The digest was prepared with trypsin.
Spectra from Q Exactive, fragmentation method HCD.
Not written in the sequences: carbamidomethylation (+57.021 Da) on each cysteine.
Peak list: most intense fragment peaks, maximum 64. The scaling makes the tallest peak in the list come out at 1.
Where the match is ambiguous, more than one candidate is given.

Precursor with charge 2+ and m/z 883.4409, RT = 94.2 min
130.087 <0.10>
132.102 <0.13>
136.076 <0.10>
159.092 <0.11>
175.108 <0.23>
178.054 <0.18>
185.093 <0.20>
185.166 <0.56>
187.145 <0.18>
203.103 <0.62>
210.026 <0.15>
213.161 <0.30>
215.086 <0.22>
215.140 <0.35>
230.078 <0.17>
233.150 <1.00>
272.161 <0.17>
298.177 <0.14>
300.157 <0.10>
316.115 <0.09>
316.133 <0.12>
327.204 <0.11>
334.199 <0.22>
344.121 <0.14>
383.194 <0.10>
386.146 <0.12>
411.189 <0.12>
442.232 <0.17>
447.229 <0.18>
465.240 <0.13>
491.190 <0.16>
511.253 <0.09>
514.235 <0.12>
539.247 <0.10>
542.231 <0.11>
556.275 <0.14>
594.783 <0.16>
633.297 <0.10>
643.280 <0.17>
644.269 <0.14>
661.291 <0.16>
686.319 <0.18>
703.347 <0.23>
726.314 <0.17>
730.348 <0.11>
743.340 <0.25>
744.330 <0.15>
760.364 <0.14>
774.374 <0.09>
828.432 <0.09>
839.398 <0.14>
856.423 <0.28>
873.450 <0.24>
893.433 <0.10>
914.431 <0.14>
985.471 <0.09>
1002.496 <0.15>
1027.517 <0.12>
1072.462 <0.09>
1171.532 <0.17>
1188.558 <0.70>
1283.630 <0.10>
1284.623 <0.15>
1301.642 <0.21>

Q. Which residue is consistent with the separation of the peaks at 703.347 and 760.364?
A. Gap 57.017: glycine (G), residue mass 57.021.

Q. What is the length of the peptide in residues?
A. Peptide length = 16 residues.

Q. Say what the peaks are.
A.
ion	m/z
y2	233.150
b11	1188.558
internal TT	203.103
a2	185.166
y2-H2O	215.140
b2	213.161
b8-NH3	856.423
b7-NH3	743.340
b8	873.450
internal TT-CO	175.108
b6	703.347
y3	334.199
b12	1301.642
internal TT-H2O	185.093
b6-NH3	686.319
y4-H2O	447.229
b4	442.232
internal ND	230.078
b11-NH3	1171.532
internal NDNF	491.190
b12-NH3	1284.623
b9	1002.496
b7	760.364
internal NDN	344.121
b5	556.275
y1	132.102
y4	465.240
b3	327.204
y8	893.433
b5-NH3	539.247
b12-H2O	1283.630
internal GIE	300.157
b9-NH3	985.471
internal EEG	316.115

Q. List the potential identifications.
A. VINDNFGIEEGLMTTI
Reliability: 99%